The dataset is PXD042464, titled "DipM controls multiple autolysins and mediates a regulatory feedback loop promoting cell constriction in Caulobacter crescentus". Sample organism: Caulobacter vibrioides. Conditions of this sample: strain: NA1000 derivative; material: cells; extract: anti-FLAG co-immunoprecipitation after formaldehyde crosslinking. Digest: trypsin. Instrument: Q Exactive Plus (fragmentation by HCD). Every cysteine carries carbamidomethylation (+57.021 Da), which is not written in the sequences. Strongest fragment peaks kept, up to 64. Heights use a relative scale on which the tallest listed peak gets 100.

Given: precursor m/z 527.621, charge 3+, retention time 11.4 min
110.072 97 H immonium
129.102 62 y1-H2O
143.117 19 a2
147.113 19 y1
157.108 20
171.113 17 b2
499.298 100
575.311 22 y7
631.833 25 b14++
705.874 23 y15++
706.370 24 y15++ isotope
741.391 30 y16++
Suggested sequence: VASALRAEAHGGAAATK
Conf.: fairly confident, 90%
Could also be: n/a
Modified residues: none
Formula: C66H113N23O22
Theoretical neutral mass: 1579.8431 Da
Matched intensity: 74%
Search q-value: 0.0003
Taxon: Caulobacter vibrioides
Measured neutral mass: 1579.841 Da
Residues whose order the peaks leave open: S3-H10, G11-A14, A15-T16